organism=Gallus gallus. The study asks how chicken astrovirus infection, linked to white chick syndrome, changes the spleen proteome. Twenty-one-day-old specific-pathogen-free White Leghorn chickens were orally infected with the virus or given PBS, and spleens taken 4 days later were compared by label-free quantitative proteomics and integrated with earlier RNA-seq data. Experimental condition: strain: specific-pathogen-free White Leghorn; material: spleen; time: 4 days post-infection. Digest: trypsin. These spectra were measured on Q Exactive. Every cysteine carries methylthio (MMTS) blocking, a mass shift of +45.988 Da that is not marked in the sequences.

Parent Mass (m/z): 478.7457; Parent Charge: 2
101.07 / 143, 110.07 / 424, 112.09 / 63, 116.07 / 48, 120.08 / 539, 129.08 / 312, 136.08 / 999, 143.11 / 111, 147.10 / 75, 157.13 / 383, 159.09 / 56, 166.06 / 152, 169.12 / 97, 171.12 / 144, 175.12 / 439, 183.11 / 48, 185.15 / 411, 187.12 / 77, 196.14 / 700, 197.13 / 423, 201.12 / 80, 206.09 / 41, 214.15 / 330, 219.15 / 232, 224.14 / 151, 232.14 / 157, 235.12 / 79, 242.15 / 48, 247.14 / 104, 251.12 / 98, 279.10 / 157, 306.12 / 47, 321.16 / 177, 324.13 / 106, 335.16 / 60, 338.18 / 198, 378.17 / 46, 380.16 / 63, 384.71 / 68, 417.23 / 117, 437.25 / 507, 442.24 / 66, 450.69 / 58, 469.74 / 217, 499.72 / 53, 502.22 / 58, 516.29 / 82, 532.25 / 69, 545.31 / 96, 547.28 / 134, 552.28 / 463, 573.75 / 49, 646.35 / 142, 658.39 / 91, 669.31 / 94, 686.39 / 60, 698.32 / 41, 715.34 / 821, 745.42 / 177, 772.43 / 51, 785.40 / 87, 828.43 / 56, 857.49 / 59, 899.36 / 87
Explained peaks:
- 112.09: imm R-NH3
- 136.08: imm Y
- 175.12: y1
- 214.15: a2
- 224.14: b2-H2O
- 242.15: b2
- 321.16: y2-NH3
- 338.18: y2
- 378.17: internal-YDV
- 437.25: y3
- 469.74: parent-H2O++
- 552.28: y4
- 698.32: y5-NH3
- 715.34: y5
- 828.43: y6
Candidate: QIYDVYR
Estimated probability: 99%
Modified residues: none
Formula: C44H65N11O13
Theoretical neutral mass: 955.4763 Da
Mass error: +0.5 ppm
Matched intensity: 39%
Bonds covered: 6 of 6
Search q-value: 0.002
Measured neutral mass: 955.477 Da
Order not fixed by the main ion series: none